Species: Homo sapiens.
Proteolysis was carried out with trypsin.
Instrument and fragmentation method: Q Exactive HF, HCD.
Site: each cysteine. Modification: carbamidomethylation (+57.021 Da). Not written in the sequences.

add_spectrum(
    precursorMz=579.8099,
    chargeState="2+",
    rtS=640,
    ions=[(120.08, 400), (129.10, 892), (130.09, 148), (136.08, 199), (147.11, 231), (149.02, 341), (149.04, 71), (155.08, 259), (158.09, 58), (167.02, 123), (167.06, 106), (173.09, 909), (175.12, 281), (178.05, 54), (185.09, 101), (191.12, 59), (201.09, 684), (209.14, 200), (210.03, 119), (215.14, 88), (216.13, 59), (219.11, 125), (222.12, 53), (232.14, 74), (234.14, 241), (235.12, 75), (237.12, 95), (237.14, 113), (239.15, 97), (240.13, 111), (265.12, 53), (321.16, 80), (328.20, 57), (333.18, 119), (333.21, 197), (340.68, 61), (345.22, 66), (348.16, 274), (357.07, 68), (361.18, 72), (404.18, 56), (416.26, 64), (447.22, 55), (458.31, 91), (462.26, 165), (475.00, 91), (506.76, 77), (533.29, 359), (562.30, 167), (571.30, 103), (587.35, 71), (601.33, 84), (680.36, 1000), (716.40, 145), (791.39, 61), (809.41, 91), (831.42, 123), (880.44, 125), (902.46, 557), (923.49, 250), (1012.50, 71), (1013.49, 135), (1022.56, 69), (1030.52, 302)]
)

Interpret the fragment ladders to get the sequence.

Precursor m/z 579.8099, charge 2+, neutral mass 1157.605 Da.

y series, C-terminal end first, starting from the mass of water plus a proton (19.018):
y1 175.12: +156.10 = R
y2 232.14: +57.02 = G
y3 345.22: +113.08 = L/I
y4 458.31: +113.09 = L/I
y5 587.35: +129.04 = E
y6 716.40: +129.05 = E
y7 831.42: +115.02 = D
y8 902.46: +71.04 = A
y9 1030.52: +128.06 = Q
From the final y ion to the full peptide (MH+): 128.09 = K

The peptide matched here is KQADEELLGR; its mass is calculated as 1157.604 Da. The mass differences alone cannot distinguish L from I.

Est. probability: 99%
Fragment assignments:
  902.46 y8
  1030.52 y9
  175.12 y1
  716.40 y6
  1013.49 y9-NH3
  831.42 y7
  240.13 b2-NH3
  571.30 precursor-NH3++
  239.15 b2-H2O
  458.31 y4
  506.76 y9-H2O++
  232.14 y2
  587.35 y5
  1012.50 y9-H2O
  345.22 y3
  158.09 y1-NH3
  328.20 b3